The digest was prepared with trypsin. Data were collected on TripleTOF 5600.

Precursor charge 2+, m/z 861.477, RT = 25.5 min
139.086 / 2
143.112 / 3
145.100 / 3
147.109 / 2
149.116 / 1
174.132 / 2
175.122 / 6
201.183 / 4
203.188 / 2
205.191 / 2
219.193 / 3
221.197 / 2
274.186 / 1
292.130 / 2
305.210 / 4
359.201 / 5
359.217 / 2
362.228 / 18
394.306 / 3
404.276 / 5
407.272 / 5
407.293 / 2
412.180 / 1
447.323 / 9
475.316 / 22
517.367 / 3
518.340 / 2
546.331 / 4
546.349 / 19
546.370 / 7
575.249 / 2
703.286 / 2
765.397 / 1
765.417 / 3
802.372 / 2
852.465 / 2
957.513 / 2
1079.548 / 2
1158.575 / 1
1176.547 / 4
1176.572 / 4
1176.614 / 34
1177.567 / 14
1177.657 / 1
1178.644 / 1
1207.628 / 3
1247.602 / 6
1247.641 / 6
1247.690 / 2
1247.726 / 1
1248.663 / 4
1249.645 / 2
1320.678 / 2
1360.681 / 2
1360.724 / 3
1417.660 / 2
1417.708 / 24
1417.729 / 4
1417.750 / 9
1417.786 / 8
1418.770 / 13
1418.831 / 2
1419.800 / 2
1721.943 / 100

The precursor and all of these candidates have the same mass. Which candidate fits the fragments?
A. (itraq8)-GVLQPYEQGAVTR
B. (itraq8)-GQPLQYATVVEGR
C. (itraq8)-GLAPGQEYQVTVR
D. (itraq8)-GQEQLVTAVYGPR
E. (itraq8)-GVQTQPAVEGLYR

(itraq8)-GLAPGQEYQVTVR, option C. Looking at matched b and y ions, we get 3 for A, 3 for B, 12 for C, 3 for D and 3 for E.

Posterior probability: 0.99
Labelled peaks: y1 175.122; y2 274.186; whole tag 305.210; b1 362.228; int PGQE 412.180; a2 447.323; b2 475.316; b3 546.349; int PGQEY 575.249; y6 765.417; parent-H2O^2 852.465; b7 957.513; y9 1079.548; y10-H2O 1158.575; y10 1176.614; y11 1247.641; b9 1248.663; y12 1360.724; parent 1721.943